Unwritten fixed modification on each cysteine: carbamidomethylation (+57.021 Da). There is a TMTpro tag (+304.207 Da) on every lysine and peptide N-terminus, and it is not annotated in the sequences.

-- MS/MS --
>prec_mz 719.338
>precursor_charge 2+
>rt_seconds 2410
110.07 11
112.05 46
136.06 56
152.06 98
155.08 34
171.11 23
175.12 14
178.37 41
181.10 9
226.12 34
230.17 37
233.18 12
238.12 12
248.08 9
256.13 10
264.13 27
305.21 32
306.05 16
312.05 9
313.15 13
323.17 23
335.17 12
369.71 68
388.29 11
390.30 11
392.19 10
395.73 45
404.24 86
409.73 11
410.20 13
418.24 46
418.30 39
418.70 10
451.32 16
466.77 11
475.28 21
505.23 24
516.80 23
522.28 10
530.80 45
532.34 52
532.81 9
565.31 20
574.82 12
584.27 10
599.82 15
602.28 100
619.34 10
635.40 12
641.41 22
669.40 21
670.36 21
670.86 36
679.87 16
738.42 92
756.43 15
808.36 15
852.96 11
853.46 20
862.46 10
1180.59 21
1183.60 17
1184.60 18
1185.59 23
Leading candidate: LNHS(ph)PPQSSS (0.99)
Modifications: phosphorylation on S4
Bond coverage: 5 of 9
Protein match: RNA-binding protein 26 (Rbm26, Q6NZN0)
Precursor neutral mass: 1436.661 Da
Matched peaks:
* 505.23 = y5
* 602.28 = y6
* 418.30 = b1
* 532.34 = b2
* 669.40 = b3
* 584.27 = y6-H2O
* 808.36 = y8-H3PO4
* 738.42 = b4-H3PO4
* 418.24 = b5-H3PO4²⁺
* 466.77 = b6-H3PO4²⁺
* 530.80 = b7-H3PO4²⁺
* 390.30 = a1
* 641.41 = a3
* 670.36 = p-H3PO4²⁺
* 313.15 = int PQS
* 323.17 = int PPQ
* 410.20 = int PPQS
* 110.07 = imm. H
* 305.21 = cleaved tag

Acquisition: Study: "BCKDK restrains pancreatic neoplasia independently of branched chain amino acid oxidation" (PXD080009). Organism of origin: Mus musculus. Experimental condition: material: pancreas tissue; extract: phosphopeptide enrichment (Fe-NTA). Peptides were produced with trypsin as the protease. The measurements used Orbitrap Fusion Lumos as the mass spectrometer and HCD for fragmentation.